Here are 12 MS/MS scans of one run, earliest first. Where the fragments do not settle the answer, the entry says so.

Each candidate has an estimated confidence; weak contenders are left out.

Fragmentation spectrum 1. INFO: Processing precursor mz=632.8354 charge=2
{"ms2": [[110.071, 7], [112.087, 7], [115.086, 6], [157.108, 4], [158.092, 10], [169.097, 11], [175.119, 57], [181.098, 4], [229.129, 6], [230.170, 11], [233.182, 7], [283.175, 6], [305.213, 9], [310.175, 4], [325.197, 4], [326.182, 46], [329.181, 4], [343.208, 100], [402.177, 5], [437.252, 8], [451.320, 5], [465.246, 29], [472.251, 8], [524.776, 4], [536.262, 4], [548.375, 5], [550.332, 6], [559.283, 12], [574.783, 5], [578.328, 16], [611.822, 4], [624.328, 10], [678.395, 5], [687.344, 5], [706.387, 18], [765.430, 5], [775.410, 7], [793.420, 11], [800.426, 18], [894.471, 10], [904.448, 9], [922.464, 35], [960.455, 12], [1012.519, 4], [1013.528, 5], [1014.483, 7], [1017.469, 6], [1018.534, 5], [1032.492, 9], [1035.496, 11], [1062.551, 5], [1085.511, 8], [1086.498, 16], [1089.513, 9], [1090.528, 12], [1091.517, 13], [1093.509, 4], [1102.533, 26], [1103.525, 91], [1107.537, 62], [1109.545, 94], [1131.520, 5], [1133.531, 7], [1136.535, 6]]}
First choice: (tmtpro)-C(cam)LQSEPAR
Confidence in the match: very strong, 99%
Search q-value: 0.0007
Identified fragments:
  112.087 immonium R-NH3
  157.108 y1-H2O
  158.092 y1-NH3
  169.097 int(PA)
  175.119 y1
  229.129 y2-NH3
  305.213 intact tag
  325.197 y3-H2O
  326.182 y3-NH3
  329.181 int(LQS)
  343.208 y3
  437.252 a1
  465.246 b1
  472.251 y4
  550.332 a2
  559.283 y5
  578.328 b2
  678.395 a3
  687.344 y6
  706.387 b3
  775.410 b4-H2O
  793.420 b4
  800.426 y7
  894.471 a5
  904.448 b5-H2O
  922.464 b5

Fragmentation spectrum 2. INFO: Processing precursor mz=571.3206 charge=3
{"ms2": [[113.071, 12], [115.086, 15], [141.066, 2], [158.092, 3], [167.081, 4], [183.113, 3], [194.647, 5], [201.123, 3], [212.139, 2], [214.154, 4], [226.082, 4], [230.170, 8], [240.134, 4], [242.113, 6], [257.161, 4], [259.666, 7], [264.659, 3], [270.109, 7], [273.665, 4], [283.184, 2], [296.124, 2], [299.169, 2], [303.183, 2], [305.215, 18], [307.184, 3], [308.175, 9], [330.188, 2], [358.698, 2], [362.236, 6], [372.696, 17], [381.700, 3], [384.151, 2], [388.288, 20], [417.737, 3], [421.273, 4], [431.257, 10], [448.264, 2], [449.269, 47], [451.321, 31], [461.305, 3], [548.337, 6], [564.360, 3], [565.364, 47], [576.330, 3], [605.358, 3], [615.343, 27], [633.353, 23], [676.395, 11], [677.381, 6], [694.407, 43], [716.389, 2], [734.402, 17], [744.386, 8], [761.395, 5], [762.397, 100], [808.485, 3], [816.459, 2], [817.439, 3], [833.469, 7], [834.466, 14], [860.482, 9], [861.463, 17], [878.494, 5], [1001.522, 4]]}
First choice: (tmtpro)-GPEQTSGQTAK(tmtpro)
Confidence in the match: strong, 90%
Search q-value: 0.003
Identified fragments:
  305.215 intact tag
  362.236 b1
  448.264 y6²⁺
  451.321 y1
  716.389 b4
  808.485 y5
  817.439 b5
  878.494 y6-NH3

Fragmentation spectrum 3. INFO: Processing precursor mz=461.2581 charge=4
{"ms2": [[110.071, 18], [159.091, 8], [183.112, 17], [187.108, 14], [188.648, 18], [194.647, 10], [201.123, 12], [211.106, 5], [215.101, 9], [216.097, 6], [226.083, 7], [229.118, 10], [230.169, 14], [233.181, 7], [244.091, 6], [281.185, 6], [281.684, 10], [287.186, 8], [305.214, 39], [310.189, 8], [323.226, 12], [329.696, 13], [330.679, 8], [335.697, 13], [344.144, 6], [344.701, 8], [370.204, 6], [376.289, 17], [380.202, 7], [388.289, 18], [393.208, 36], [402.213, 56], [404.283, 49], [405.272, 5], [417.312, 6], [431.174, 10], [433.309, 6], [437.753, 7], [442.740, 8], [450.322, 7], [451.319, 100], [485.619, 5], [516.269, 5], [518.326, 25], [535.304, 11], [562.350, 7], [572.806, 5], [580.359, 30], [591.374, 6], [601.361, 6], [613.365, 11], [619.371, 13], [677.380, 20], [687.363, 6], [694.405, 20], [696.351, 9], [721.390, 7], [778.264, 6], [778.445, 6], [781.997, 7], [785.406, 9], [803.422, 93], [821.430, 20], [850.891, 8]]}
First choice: (tmtpro)-VGGTSDVEVNEK(tmtpro)
Confidence in the match: very strong, 99%
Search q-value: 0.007
Identified fragments:
  187.108 int(DV-CO)
  201.123 int(VE-CO)
  211.106 int(VE-H2O)
  215.101 int(DV)
  216.097 int(GGT)
  226.083 int(NE-H2O)
  229.118 int(VE)
  244.091 int(NE)
  281.684 y2-H2O²⁺
  305.214 intact tag
  344.144 int(DVE)
  376.289 a1
  404.283 b1
  431.174 int(SDVE)
  433.309 a2
  451.319 y1
  518.326 b3
  562.350 y2-H2O
  580.359 y2
  591.374 a4
  601.361 b4-H2O
  619.371 b4
  677.380 y3-NH3
  694.405 y3
  803.422 b6-H2O
  821.430 b6

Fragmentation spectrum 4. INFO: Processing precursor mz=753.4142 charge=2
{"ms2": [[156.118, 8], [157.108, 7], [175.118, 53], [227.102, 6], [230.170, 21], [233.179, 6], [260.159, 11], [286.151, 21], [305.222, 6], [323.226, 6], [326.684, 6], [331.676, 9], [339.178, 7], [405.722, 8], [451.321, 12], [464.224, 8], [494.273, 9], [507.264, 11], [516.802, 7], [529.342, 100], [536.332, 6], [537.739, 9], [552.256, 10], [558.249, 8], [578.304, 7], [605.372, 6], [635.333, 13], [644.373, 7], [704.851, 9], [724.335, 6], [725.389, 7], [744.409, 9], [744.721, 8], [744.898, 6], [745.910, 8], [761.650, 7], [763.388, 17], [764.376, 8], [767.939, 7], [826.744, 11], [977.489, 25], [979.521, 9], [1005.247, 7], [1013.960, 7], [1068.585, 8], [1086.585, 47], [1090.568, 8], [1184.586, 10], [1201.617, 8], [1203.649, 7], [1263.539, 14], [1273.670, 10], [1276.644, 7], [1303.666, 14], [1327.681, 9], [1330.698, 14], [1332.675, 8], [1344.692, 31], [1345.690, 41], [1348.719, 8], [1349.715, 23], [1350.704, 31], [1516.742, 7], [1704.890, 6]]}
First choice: (tmtpro)-DSGAQVDLLQR
Confidence in the match: very strong, 99%
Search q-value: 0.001
Identified fragments:
  157.108 y1-H2O
  175.118 y1
  286.151 y2-NH3
  507.264 b2
  529.342 y4
  635.333 b4
  644.373 y5
  744.409 p-H2O²⁺
  744.898 p-NH3²⁺
  763.388 b5
  977.489 b7
  1068.585 y10-H2O
  1086.585 y10
  1090.568 b8
  1203.649 b9

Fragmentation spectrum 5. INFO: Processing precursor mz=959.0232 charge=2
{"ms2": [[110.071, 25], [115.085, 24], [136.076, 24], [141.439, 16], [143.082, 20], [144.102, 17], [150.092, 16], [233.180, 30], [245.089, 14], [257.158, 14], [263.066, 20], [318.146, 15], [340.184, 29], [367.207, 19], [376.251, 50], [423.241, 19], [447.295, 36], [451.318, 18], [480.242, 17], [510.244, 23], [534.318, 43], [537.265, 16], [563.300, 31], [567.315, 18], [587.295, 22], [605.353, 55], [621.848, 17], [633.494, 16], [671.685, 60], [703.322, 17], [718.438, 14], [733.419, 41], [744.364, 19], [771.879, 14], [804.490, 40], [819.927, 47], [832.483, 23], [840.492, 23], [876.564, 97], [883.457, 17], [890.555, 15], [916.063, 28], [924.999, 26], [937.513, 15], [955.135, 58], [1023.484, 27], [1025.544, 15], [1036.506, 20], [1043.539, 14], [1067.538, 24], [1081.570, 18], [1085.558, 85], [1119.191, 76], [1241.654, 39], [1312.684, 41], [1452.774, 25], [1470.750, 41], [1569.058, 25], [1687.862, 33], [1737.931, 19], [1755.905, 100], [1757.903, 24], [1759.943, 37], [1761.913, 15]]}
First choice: (tmtpro)-AASAAGVPLEASGEQVR
Confidence in the match: strong, 90%
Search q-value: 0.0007
Identified fragments:
  257.158 y2-NH3
  340.184 int(PLE)
  376.251 b1
  447.295 b2
  534.318 b3
  605.353 b4
  733.419 b6
  804.490 a7
  832.483 b7
  1067.538 y10-H2O
  1085.558 y10
  1241.654 y12
  1312.684 y13
  1470.750 y15

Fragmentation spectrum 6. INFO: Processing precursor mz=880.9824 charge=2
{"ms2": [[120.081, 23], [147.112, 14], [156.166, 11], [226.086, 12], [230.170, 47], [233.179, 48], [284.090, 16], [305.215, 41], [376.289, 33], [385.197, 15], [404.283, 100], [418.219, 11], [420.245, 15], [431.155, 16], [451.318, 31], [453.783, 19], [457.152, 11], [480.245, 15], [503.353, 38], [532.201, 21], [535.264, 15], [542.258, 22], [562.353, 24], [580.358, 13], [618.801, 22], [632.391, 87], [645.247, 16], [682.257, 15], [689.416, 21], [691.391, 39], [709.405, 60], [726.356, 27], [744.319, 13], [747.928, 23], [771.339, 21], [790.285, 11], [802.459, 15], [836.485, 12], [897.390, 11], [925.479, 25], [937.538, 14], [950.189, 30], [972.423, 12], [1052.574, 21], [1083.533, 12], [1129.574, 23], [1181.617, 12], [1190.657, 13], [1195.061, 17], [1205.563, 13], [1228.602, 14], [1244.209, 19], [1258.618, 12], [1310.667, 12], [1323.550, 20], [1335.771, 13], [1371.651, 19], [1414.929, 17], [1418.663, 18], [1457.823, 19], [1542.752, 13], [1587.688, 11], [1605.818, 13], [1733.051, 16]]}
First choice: (tmtpro)-VVEGFTDEEK(tmtpro)
Confidence in the match: very strong, 99%
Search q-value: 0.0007
Identified fragments:
  120.081 immonium F
  305.215 intact tag
  376.289 a1
  404.283 b1
  451.318 y1
  503.353 b2
  562.353 y2-H2O
  580.358 y2
  632.391 b3
  689.416 b4
  691.391 y3-H2O
  709.405 y3
  836.485 b5
  925.479 y5
  937.538 b6
  1052.574 b7
  1129.574 y7
  1181.617 b8
  1258.618 y8
  1310.667 b9

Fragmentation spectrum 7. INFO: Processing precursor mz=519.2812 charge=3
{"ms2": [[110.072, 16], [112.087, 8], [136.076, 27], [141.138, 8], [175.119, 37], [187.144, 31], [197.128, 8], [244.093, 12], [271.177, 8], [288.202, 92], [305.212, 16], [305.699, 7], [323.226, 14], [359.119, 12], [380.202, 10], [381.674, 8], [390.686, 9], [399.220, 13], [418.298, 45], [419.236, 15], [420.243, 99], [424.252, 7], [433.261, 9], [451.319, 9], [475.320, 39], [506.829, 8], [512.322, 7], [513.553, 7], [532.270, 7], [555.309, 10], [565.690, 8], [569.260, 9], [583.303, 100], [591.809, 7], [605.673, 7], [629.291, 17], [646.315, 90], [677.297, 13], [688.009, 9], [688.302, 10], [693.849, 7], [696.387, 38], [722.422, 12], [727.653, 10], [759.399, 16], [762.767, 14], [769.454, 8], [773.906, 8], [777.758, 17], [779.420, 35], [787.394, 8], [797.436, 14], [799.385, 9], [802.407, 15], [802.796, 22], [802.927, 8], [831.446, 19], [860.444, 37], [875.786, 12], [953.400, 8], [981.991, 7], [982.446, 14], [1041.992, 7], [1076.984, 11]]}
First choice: (tmtpro)-DYLTLNEDLR
Confidence in the match: very strong, 99%
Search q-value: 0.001
Identified fragments:
  112.087 immonium R-NH3
  136.076 immonium Y
  175.119 y1
  244.093 int(NE)
  271.177 y2-NH3
  288.202 y2
  305.212 intact tag
  359.119 int(NED)
  380.202 y6²⁺
  420.243 b1
  532.270 y4
  555.309 a2
  583.303 b2
  629.291 y5-NH3
  646.315 y5
  696.387 b3
  759.399 y6
  779.420 b4-H2O
  797.436 b4
  860.444 y7

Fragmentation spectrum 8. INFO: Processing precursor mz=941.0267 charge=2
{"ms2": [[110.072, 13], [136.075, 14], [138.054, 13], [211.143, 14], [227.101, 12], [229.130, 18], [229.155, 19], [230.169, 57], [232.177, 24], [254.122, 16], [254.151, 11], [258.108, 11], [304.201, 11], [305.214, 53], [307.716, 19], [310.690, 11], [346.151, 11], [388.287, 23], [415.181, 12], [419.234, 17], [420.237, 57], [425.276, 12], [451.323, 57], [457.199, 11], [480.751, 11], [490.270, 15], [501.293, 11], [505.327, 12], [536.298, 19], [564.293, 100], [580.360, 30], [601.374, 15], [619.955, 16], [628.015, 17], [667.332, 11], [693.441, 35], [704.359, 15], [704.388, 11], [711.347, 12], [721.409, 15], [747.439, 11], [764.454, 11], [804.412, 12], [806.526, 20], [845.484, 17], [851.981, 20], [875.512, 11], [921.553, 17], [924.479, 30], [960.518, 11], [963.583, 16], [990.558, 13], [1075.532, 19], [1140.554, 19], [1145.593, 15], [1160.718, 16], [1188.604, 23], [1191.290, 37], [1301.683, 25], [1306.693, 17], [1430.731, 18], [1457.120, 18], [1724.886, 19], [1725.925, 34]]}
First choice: (tmtpro)-DGSPIADDLLEK(tmtpro)
Confidence in the match: very strong, 99%
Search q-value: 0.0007
Identified fragments:
  305.214 intact tag
  415.181 int(IADD)
  420.237 b1
  451.323 y1
  536.298 a3
  564.293 b3
  580.360 y2
  693.441 y3
  806.526 y4
  921.553 y5
  1075.532 b8
  1188.604 b9
  1301.683 b10
  1430.731 b11

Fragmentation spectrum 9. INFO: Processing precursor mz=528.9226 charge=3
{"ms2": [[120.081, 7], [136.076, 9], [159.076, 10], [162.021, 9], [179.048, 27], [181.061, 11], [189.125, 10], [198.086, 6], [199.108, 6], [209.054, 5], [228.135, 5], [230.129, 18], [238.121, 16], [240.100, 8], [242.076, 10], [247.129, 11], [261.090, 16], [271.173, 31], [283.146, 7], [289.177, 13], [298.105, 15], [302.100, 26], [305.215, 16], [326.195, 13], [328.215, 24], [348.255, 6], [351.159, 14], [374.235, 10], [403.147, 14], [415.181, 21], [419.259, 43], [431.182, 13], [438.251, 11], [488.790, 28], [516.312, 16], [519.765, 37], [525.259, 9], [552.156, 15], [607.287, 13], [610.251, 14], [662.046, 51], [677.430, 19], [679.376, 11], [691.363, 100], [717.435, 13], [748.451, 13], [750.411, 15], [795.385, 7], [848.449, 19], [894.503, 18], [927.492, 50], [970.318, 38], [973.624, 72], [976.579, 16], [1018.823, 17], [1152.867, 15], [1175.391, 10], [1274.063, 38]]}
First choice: (tmtpro)-NPYALLGEDEC(cam)
Confidence in the match: strong, 90%
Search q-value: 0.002
Identified fragments:
  136.076 immonium Y
  179.048 y1
  305.215 intact tag
  419.259 b1
  516.312 b2
  552.156 y4
  679.376 b3
  750.411 b4
  976.579 b6

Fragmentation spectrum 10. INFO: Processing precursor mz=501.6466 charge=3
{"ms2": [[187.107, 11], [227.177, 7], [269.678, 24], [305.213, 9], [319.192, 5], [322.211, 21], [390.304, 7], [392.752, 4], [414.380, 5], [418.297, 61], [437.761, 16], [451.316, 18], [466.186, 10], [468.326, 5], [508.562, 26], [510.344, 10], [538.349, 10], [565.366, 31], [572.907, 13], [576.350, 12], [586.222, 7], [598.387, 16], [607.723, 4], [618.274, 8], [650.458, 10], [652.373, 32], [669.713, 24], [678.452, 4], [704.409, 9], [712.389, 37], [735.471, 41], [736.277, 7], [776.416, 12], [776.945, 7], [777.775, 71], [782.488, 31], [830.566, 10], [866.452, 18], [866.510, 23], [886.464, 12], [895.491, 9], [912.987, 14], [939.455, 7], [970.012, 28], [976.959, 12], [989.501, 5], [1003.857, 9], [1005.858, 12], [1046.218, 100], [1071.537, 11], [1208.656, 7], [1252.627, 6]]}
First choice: (tmtpro)-LFIGMVSK(tmtpro)
Confidence in the match: very strong, 99%
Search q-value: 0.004
Identified fragments:
  269.678 y2²⁺
  305.213 intact tag
  390.304 a1
  418.297 b1
  451.316 y1
  538.349 y2
  565.366 b2
  650.458 a3
  678.452 b3
  735.471 b4
  866.510 b5

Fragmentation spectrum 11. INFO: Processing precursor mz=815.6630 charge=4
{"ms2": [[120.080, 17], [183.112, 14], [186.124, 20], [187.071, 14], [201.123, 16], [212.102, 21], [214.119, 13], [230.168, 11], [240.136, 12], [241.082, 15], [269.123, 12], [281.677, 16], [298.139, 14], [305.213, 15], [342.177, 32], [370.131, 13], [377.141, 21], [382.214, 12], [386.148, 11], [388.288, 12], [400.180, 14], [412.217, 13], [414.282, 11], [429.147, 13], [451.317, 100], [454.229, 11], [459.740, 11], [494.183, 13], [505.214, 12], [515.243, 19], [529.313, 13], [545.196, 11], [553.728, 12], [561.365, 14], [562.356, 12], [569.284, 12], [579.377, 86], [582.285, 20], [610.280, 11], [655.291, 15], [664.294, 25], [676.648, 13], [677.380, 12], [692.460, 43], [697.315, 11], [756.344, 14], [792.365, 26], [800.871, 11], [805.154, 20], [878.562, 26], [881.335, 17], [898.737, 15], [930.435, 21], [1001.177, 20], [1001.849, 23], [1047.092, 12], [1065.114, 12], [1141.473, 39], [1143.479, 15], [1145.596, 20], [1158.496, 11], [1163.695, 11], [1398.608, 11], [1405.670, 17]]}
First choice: (ac)-SEPGGGGGEDGSAGLEVSAVQNVADVSVLQK(tmtpro)
Confidence in the match: weak, 60%
Identified fragments:
  212.102 int(PGG)
  241.082 b2-H2O
  269.123 int(PGGG)
  281.677 y2-NH3²⁺
  305.213 intact tag
  342.177 int(VQN)
  400.180 int(NVAD)
  451.317 y1
  561.365 y2-H2O
  562.356 y2-NH3
  579.377 y2
  692.460 y3
  878.562 y5
  1163.695 y8

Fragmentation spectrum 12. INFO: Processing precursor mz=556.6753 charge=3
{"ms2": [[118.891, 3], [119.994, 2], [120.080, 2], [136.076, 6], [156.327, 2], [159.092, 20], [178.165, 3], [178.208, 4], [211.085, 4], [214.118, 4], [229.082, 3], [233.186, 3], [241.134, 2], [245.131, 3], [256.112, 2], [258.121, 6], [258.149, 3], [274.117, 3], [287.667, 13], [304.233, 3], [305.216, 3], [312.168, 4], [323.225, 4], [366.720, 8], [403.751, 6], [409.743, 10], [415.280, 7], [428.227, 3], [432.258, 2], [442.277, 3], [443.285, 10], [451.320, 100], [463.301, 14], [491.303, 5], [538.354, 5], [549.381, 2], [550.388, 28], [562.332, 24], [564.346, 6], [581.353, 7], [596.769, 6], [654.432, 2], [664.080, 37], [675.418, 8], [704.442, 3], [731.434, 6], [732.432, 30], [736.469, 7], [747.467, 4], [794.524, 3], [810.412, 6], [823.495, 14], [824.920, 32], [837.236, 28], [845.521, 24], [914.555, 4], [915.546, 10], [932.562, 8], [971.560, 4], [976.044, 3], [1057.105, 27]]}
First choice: (tmtpro)-WALGISWVK(tmtpro)
Confidence in the match: very strong, 99%
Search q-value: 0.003
Identified fragments:
  159.092 immonium W
  274.117 int(SW)
  305.216 intact tag
  451.320 y1
  463.301 a1
  491.303 b1
  550.388 y2
  562.332 b2
  675.418 b3
  704.442 a4
  732.432 b4
  736.469 y3
  823.495 y4
  845.521 b5
  914.555 b6-H2O
  932.562 b6

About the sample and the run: Species: Homo sapiens. Conditions of this sample: run type: fraction series; material: spinal cord tissue; extract: high-pH reversed-phase peptide fraction; fraction: 56. Protease used: trypsin. The spectra come from Orbitrap Astral, and fragmentation was by HCD.